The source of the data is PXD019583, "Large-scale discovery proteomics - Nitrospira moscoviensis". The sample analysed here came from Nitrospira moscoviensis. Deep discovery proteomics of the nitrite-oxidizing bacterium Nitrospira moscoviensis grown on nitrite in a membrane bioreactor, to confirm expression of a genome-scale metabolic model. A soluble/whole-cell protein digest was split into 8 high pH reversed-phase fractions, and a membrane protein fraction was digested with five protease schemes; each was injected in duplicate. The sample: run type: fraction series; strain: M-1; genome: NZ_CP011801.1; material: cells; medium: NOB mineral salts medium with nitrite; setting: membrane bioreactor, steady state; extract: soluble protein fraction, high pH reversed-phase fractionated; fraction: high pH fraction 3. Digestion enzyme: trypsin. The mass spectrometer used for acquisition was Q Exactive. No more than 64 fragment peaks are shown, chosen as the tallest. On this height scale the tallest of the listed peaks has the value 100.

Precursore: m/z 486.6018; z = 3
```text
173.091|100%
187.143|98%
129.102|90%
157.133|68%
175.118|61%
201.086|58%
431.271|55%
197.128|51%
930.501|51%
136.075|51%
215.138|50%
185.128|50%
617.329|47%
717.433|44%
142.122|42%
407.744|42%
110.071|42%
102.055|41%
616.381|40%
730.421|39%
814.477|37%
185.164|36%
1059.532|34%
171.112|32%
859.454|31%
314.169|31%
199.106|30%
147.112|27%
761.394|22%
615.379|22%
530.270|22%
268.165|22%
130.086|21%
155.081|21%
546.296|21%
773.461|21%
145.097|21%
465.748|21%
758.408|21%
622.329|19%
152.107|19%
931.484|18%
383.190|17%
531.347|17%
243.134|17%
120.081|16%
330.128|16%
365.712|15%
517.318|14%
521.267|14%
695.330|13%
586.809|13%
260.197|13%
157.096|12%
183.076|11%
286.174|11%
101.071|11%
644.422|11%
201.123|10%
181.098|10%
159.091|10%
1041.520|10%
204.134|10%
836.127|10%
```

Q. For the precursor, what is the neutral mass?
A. Neutral mass = 3 × (m/z − 1.00728) = 1456.784 Da.

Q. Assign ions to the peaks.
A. 175.12 [y(1)], 431.27 [y(3)], 546.30 [y(4)], 617.33 [y(5)], 730.42 [y(6)], 365.71 [y(6)^2], 859.45 [y(7)], 930.50 [y(8)], 465.75 [y(8)^2], 1059.53 [y(9)], 530.27 [y(9)^2], 586.81 [y(10)^2], 622.33 [y(11)^2], 215.14 [b(2)], 286.17 [b(3)], 1041.52 [y(9)-H2O], 521.27 [y(9)-H2O^2], 197.13 [b(2)-H2O], 268.17 [b(3)-H2O], 187.14 [a(2)], 314.17 [internal-ALE], 330.13 [internal-EAE], 101.07 [imm(Q)], 102.06 [imm(E)]

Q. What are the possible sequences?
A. LTALEAELADKQR, 99%

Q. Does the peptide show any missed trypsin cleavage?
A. The number of missed sites is 1: after K11.

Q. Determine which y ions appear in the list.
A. y1, y3, y4, y5, y6, y7, y8, y9, y10 and y11.

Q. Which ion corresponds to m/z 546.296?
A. The signal at m/z 546.296 is annotated y(4): the last 4 residues (DKQR), charge 1+.